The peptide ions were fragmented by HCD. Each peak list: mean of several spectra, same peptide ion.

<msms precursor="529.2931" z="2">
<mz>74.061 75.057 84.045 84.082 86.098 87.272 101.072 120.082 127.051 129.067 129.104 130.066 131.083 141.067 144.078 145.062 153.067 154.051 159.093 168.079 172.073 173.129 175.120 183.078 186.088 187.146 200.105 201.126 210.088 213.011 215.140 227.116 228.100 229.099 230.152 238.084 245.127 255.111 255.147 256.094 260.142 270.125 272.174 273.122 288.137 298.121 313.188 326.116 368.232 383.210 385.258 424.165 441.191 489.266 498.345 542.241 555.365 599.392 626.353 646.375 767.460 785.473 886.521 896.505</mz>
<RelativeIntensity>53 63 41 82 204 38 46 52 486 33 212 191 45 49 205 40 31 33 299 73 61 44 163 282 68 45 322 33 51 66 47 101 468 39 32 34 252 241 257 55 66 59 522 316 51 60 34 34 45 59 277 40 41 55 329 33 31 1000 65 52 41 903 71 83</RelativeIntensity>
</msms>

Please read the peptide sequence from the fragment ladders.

The neutral mass calculated from the precursor m/z 529.2931 and charge 2+ is 1056.572 Da.

Start at 19.018 (water plus a proton) and follow the y series from the C-terminus:
y1 175.120: +156.102 = R
y2 272.174: +97.054 = P
y3 385.258: +113.084 = L/I
y4 498.345: +113.087 = L/I
y5 599.392: +101.047 = T
y6 785.473: +186.081 = W
y7 886.521: +101.048 = T
Delta (MH+ - last y): 171.06 = a gap that fits G + N (order open)

The b series goes from the N-terminus, and its starting value is a proton (1.007):
b? 172.073: +171.066 = a gap that fits G + N (order open)
b? 273.122: +101.049 = T

So far the sequence reads [171.066 Da]TWTLLPR, with masses in place of the unread parts. L = Leu or Ile.

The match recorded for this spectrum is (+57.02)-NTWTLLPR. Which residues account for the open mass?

171.066: (+57.02)-N, 171.064 by calculation
Total: 1056.572 Da calculated, 1056.572 Da from the precursor.

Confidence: secure
Fragment ions:
mz,ion
599.392,y5
785.473,y6
272.174,y2
498.345,y4
273.122,b2
159.093,imm. W
385.258,y3
255.147,y2-NH3
245.127,a2
255.111,b2-H2O
144.078,a1
86.098,imm. L/I
175.120,y1
886.521,y7
260.142,TW-CO internal
172.073,b1
270.125,TW-H2O internal
256.094,b2-NH3
74.061,imm. T
288.137,TW internal
215.140,TL internal
368.232,y3-NH3
187.146,TL-CO internal
767.460,y6-H2O
441.191,b3-H2O
542.241,b4-H2O